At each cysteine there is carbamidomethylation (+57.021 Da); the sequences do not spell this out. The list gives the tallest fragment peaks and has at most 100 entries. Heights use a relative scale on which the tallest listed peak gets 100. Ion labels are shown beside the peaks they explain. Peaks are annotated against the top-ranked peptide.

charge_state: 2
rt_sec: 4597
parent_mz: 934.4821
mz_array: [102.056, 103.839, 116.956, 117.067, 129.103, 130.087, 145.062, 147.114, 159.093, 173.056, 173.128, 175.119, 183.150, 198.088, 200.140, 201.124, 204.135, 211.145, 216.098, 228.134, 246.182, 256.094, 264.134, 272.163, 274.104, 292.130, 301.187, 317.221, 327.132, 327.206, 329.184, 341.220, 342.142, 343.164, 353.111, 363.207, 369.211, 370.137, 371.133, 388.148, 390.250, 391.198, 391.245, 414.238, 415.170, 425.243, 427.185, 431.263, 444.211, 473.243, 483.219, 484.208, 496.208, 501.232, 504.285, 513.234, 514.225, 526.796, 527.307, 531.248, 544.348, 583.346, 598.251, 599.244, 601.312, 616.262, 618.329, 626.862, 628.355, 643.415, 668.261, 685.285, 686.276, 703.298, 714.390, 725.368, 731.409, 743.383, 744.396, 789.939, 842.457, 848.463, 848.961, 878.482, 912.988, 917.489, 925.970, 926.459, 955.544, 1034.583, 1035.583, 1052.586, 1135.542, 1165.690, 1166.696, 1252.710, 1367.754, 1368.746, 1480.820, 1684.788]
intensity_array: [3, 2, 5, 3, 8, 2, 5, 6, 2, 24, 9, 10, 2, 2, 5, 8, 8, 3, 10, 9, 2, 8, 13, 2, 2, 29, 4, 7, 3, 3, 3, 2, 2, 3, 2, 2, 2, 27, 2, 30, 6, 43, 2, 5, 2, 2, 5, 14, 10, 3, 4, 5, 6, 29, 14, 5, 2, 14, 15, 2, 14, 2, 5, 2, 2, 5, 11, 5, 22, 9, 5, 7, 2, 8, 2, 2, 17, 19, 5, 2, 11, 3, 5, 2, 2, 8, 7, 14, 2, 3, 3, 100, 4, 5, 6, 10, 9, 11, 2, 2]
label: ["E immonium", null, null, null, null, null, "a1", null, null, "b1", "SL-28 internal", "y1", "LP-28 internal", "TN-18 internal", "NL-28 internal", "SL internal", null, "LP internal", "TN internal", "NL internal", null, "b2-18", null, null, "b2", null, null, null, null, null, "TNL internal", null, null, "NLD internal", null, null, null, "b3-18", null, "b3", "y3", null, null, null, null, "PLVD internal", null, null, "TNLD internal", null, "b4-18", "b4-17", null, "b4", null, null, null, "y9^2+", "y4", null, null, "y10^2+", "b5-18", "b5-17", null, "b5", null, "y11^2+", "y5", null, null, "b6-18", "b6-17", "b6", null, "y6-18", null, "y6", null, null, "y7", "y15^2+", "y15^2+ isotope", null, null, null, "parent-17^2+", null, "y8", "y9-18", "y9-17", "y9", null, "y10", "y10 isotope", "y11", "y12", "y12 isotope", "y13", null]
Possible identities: {"[Carbamyl]-ETNLDSLPLVDTHSKR": 0.90}
Chemical formula: C78H130N24O29; Monoisotopic mass: 1866.9436 Da; Precursor error: +3.3 ppm; Cleavages seen: 14 of 15; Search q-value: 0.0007; Protein: Vimentin (VIM, P08670); Organism: Homo sapiens

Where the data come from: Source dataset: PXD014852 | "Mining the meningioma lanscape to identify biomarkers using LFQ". Sample origin: Homo sapiens. Recorded for this sample: material: brain tumor tissue; clinical group: meningioma. Peptides were produced with trypsin as the protease. Fragment spectra were generated by HCD and measured on Q Exactive.